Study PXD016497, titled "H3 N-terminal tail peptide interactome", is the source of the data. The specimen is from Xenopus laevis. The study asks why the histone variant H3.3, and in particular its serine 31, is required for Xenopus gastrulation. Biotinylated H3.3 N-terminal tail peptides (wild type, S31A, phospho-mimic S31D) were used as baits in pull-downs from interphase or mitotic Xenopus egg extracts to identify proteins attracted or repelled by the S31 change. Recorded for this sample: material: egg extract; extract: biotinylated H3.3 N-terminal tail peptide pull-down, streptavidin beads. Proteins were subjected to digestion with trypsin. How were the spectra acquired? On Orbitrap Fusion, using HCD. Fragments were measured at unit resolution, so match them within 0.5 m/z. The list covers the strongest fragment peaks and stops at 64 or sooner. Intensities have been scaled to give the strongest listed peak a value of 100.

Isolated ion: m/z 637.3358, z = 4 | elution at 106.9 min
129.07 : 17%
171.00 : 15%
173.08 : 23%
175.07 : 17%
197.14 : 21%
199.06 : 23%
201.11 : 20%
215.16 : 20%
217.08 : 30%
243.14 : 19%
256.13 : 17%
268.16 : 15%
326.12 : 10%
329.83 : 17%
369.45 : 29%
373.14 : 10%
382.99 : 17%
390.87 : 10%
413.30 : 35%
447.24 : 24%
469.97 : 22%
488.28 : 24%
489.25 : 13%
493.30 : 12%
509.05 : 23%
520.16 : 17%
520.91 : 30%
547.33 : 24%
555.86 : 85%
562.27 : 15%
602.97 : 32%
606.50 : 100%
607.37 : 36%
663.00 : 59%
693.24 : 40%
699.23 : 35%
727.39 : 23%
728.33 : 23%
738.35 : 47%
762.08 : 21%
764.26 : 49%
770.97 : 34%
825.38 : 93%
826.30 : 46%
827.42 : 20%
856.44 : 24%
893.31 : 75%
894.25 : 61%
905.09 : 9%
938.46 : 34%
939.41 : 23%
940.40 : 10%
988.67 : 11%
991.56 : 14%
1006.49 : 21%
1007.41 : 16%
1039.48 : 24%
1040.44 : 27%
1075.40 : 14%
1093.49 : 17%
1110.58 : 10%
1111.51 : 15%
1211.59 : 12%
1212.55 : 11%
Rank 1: NQEHLAAELSELTATISHLEIAR
ID confidence: firm
Modified residues: none
Chemical formula: C109H180N32O38
Theoretical neutral mass: 2545.3136 Da
Precursor error: +0.2 ppm
Bonds covered: 16 of 22
Species: Xenopus laevis
Order not shown by the fragments: N1-Q2, E3-H4, L5-A6, H18-L19, E20-A22
Interpreted peaks:
m/z 175.07: y1
m/z 488.28: y4
m/z 738.35: y6
m/z 825.38: y7
m/z 413.30: y7(2+)
m/z 938.46: y8
m/z 1039.48: y9
m/z 1110.58: y10
m/z 555.86: y10(2+)
m/z 1211.59: y11
m/z 606.50: y11(2+)
m/z 663.00: y12(2+)
m/z 727.39: y13(2+)
m/z 770.97: y14(2+)
m/z 243.14: b2
m/z 509.05: b4
m/z 693.24: b6
m/z 764.26: b7
m/z 893.31: b8
m/z 447.24: b8(2+)
m/z 1006.49: b9
m/z 1093.49: b10
m/z 547.33: b10(2+)
m/z 905.09: b17(2+)
m/z 1075.40: b10-18
m/z 826.30: y7 iso1
m/z 939.41: y8 iso1
m/z 1007.41: b9 iso1
m/z 1212.55: y11 iso1